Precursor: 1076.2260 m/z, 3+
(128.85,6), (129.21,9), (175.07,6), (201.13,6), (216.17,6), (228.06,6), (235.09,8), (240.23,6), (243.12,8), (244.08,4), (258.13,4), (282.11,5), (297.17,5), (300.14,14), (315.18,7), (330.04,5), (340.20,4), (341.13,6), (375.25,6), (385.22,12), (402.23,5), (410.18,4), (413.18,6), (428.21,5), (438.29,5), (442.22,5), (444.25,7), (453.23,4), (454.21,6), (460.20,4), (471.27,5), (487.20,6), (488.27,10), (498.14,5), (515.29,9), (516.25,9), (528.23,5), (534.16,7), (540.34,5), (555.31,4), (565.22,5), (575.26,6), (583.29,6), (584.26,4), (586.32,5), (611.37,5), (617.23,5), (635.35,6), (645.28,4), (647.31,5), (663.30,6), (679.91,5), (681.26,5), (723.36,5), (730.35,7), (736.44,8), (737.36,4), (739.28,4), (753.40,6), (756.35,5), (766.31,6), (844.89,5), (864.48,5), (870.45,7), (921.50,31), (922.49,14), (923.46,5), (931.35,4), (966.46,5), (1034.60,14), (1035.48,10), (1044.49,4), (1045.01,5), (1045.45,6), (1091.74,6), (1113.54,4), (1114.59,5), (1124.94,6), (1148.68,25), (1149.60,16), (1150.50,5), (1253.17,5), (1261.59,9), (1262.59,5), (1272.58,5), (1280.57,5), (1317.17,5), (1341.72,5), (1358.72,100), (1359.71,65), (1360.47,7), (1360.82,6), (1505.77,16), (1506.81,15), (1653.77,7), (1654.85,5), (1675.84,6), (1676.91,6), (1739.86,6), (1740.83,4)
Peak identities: 375.25 y3 | 575.26 y5 | 931.35 y8 | 1044.49 y9 | 216.17 b2 | 315.18 b3 | 444.25 b4 | 515.29 b5 | 586.32 b6 | 756.35 b8 | 1113.54 b12 | 1148.68 b22++ | 297.17 b3-H2O | 1261.59 b24-NH3++ or b24-H2O++
Proposed sequence: SKVEAAGIQTGAFLAEPFDHLINELAEKDI (0.90)
Mods: none
Formula: C145H228N36O47
Mass error: +0.1 ppm
Share of listed intensity explained: 13%
Backbone bonds with an ion: 11 of 29
Protein match: Allophycocyanin, beta subunit (Tery_3835, Q10XZ6)
Residues whose order the peaks leave open: S1-K2, G7-I8, Q9-A12, F13-L21, N23-L25, A26-E27, K28-I30

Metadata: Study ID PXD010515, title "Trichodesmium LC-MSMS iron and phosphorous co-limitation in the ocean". This sample is of Trichodesmium erythraeum IMS101 origin. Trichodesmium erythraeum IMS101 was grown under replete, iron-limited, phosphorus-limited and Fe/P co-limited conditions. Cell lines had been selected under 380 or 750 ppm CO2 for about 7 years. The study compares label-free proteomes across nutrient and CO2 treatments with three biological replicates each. Digestion was done with trypsin. The mass spectrometer used for acquisition was Orbitrap Fusion. MS2 resolution: low (0.5 m/z tolerance).